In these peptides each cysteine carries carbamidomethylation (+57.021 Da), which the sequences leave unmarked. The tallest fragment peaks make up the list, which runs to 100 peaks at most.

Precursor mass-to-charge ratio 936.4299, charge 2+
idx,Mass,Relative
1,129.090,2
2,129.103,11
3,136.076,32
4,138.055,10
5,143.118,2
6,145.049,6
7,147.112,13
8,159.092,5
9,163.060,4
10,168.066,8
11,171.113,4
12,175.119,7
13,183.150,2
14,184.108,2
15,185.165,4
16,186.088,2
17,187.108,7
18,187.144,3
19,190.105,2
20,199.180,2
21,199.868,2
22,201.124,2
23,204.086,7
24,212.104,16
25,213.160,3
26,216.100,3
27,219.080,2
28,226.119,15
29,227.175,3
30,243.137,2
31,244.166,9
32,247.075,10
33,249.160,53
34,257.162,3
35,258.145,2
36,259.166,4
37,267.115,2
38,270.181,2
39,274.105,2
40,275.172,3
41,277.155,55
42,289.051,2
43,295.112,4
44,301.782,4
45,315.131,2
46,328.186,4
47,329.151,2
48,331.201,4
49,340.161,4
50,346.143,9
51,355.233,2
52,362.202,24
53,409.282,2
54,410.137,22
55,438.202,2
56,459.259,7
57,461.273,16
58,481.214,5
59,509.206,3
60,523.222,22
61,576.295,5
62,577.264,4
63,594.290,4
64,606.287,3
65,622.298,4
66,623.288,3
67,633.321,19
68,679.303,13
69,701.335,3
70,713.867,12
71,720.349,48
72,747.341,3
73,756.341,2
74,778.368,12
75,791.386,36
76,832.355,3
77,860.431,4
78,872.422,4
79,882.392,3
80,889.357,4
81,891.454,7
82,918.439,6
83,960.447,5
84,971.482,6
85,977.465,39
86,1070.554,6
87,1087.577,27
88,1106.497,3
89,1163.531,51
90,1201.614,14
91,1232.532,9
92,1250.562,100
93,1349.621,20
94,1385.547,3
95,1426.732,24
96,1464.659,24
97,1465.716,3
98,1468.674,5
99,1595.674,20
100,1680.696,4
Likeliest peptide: LYMDVSGEWASGDVSQK
Confidence in the match: 99%
Modified residues: none
Chemical formula: C81H122N20O29S
Calculated mass: 1870.8407 Da
Share of listed intensity explained: 66%
Cleavages seen: 15 of 16
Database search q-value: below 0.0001
Protein: Glutaminase GtaA (SMACR_06286, A0A8S8ZZ04)
Species: Sordaria macrospora
Residues whose order the peaks leave open: L1-Y2
Fragment matches: y1 at 147.112, y2 at 275.172, y3 at 362.202, y4 at 461.273, y5 at 576.295, y6 at 633.321, y7 at 720.349, y8 at 791.386, y9 at 977.465, y10 at 1106.497, y11 at 1163.531, y12 at 1250.562, y13 at 1349.621, y14 at 1464.659, y15 at 1595.674, b2 at 277.155, b4 at 523.222, b5 at 622.298, y1-H2O at 129.103, y2-H2O at 257.162, y2-NH3 at 258.145, y9-NH3 at 960.447, y12-H2O at 1232.532, a2 at 249.160, a5 at 594.290, internal VS at 187.108, internal MD-CO at 219.080, internal MD at 247.075, internal YM-CO at 267.115, internal YM at 295.112, internal MDV at 346.143, internal YMD at 410.137, internal YMDV at 509.206, Imm-Y at 136.076, Imm-W at 159.092
Probable second peptide in the scan: FSPNPQNPVIVSSGWDK [z=2] - y6 at 679.303, y7 at 778.368, y8 at 891.454, y10 at 1087.577, y11 at 1201.614, y13 at 1426.732

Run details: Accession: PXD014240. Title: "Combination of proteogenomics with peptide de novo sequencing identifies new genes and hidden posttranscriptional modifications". The biological source of the sample is Sordaria macrospora. Proteolysis was carried out with trypsin.